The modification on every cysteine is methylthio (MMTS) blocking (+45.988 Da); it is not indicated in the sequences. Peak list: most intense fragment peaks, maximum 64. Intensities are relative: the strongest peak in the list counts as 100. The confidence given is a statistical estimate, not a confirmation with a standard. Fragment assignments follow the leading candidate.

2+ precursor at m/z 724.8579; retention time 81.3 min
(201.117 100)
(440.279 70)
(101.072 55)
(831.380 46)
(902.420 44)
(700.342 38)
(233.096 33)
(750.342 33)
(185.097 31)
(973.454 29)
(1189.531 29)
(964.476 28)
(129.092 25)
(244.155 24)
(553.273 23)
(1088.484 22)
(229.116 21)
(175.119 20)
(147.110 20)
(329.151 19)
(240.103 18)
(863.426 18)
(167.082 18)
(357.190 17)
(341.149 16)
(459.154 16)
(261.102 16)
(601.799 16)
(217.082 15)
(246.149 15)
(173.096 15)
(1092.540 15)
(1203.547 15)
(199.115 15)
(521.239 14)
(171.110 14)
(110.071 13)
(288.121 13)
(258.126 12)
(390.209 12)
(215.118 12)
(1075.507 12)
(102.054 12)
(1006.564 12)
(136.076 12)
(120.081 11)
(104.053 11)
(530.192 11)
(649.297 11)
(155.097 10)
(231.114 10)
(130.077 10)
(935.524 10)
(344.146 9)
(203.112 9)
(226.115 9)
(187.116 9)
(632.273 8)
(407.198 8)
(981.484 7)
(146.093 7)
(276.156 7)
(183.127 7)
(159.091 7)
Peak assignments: 276.156 is y2 +EK, 407.198 is y3 +M, 521.239 is y4 +N, 649.297 is y5 +Q, 750.342 is y6 +T, 863.426 is y7 +L, 964.476 is y8 +T, 1092.540 is y9 +Q, 229.116 is b2 +DI, 632.273 is y5-NH3, 1075.507 is y9-NH3, 1203.547 is y10-NH3, 601.799 is y10-H2O++, 101.072 is Q immonium, 102.054 is E immonium, 104.053 is M immonium
Candidates, best first:
1. DIQQTLTQNMEK - confident, 99%
Modifications: none
Theoretical neutral mass: 1447.6977 Da
Share of listed intensity explained: 23%
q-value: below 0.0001
Species: Gallus gallus
Order not shown by the fragments: D1-I2, E11-K12
Probably co-isolated: EMTDAAMFYTNR/2 at m/z 725.31, with 175.119 is y1, 390.209 is y3, 553.273 is y4, 700.342 is y5, 831.380 is y6, 902.420 is y7, 973.454 is y8, 1088.484 is y9, 1189.531 is y10

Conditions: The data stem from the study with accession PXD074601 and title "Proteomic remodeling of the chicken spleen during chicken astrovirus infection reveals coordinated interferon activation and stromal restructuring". The sample derives from Gallus gallus. The sample: strain: specific-pathogen-free White Leghorn; material: spleen; time: 4 days post-infection. The protease here was trypsin. The measurements were made on Q Exactive.